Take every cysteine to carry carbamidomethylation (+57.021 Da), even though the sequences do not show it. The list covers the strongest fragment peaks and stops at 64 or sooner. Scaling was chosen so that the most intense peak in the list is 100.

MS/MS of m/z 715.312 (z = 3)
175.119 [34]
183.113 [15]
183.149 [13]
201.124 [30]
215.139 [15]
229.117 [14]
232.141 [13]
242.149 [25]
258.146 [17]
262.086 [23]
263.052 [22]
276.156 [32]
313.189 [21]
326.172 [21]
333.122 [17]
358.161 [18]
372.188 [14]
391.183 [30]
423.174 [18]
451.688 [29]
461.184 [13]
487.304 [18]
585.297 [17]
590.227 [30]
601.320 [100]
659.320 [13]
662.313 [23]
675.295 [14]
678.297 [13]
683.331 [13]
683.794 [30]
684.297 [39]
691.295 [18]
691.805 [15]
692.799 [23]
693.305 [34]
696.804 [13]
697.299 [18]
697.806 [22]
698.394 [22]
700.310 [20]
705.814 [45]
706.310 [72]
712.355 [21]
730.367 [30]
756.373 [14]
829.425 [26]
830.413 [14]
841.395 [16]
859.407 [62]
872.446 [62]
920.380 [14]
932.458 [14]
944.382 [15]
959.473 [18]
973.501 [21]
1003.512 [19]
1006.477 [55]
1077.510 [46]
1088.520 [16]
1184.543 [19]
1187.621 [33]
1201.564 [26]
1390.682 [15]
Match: M[Oxidation]NAQETATGM[Oxidation]AFEEPIDEK
Match confidence: 0.99
Other possibilities: none in contention
Modified residues: oxidation on M1 and oxidation on M10; Calculated mass: 2142.9086 Da; Bond coverage: 13 of 18; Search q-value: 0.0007; Source protein: 17S U2 SnRNP complex component HTATSF1 (HTATSF1, O43719); Taxon: Homo sapiens; Precursor neutral mass: 2142.914 Da; Order not fixed by the main ion series: M1-N2, T6-A7, T8-G9, P15-I16, E18-K19
Assignments: 258.146 -> y2-H2O | 262.086 -> b2 | 276.156 -> y2 | 326.172 -> internal PID | 333.122 -> b3 | 358.161 -> internal IDE | 391.183 -> y3 | 423.174 -> internal GM[Oxidation]AF | 461.184 -> b4 | 590.227 -> b5 | 601.320 -> y5 | 691.805 -> y12++ | 712.355 -> y6-H2O | 730.367 -> y6 | 841.395 -> y7-H2O | 859.407 -> y7 | 920.380 -> b9 | 1006.477 -> y8 | 1077.510 -> y9

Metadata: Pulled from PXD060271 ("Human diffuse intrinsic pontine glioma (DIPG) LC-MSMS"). Sampled organism(s): Homo sapiens. Sample details: material: cells; extract: anti-Flag immunoprecipitation. The peptides result from digestion with trypsin. Fragmentation was carried out by HCD, with Q Exactive HF as the instrument.